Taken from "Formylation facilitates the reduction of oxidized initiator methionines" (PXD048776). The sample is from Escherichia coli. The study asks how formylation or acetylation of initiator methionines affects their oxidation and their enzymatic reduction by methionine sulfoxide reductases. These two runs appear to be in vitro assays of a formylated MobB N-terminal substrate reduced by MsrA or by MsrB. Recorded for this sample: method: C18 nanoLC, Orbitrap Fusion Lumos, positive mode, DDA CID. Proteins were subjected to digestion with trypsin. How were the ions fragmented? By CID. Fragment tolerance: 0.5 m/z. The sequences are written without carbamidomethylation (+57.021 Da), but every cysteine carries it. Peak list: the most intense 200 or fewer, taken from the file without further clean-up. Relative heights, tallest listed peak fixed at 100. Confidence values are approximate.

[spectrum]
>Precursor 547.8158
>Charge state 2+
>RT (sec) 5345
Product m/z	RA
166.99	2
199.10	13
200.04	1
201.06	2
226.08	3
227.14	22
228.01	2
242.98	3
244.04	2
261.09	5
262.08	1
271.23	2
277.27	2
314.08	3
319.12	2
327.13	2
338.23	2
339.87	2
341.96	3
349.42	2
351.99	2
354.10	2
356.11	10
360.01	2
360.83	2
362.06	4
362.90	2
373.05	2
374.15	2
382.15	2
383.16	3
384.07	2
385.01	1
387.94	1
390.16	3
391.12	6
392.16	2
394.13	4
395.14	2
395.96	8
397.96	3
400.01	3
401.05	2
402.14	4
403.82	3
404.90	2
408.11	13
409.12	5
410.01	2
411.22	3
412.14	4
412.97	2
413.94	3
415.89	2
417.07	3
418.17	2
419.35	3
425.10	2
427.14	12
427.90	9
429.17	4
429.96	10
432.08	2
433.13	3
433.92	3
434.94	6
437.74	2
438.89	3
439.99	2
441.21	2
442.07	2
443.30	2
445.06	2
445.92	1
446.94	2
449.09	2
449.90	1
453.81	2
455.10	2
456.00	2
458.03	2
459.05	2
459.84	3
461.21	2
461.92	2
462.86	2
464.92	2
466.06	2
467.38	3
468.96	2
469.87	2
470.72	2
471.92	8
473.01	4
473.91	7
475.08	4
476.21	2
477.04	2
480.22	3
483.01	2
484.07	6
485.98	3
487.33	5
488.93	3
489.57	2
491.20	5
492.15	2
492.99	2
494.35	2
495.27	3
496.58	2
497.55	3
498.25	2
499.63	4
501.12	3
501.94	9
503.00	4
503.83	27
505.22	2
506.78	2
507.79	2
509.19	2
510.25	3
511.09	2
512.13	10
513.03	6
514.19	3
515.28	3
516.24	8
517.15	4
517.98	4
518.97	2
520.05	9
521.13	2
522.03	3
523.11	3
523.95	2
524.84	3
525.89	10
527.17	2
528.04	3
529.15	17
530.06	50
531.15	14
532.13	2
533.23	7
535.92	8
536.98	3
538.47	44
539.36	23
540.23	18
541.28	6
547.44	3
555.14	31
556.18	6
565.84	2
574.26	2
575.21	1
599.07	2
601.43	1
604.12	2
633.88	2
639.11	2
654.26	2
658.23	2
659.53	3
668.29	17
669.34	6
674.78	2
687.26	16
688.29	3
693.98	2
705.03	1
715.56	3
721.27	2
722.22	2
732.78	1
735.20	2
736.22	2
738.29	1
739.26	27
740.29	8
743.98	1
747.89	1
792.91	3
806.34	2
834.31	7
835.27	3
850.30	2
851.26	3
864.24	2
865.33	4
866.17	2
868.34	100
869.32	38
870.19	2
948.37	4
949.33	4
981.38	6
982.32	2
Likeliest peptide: ILEALFFNK, probability 0.99
Theoretical neutral mass: 1093.6172 Da
Mass error: -0.1 ppm
Explained intensity: 37%
Bonds covered: 7 of 8
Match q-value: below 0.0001
From protein: Lipopolysaccharide core biosynthesis protein WaaS (waaS, P27126)
Location: 237-245
Fragment assignments:
261.09: y2
408.11: y3
555.14: y4
668.29: y5
739.26: y6
868.34: y7
227.14: b2
356.11: b3
427.14: b4
687.26: b6
834.31: b7
948.37: b8
391.12: y3-NH3
199.10: a2
538.47: p-H2O²⁺
392.16: y3-NH3+i
556.18: y4+i
688.29: b6+i
740.29: y6+i
835.27: b7+i
869.32: y7+i